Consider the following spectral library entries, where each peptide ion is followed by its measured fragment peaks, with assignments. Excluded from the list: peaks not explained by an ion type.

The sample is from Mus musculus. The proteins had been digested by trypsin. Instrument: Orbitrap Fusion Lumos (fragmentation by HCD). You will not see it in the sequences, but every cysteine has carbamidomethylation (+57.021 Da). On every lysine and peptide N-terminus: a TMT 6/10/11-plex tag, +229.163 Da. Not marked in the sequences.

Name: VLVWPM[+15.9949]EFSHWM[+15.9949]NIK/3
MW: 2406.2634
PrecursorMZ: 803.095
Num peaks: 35
120.081 110 imm F
159.092 222 imm W
230.170 700 whole tag
245.181 52 y2^2
301.244 197 a1
329.239 350 b1
374.138 112 internal PM[+15.9949]E
376.276 524 y1
414.328 83 a2
442.323 512 b2
489.360 216 y2
505.292 47 y6-64^2
513.397 97 a3
537.292 45 y6^2
541.391 999 b3
586.377 40 y3-17
603.403 388 y3
686.440 786 y4-64
699.475 199 a4
727.470 973 b4
750.438 112 y4
872.519 525 y5-64
907.558 58 b6-64
936.518 119 y5
1009.580 86 y6-64
1036.601 138 b7-64
1096.609 97 y7-64
1100.600 41 b7
1101.600 43 b7 13C
1183.671 75 b8-64
1184.674 75 b8-64 13C
1270.704 126 b9-64
1271.705 182 b9-64 13C
1334.711 43 b9
1335.703 50 b9 13C
Assignment confidence: 99%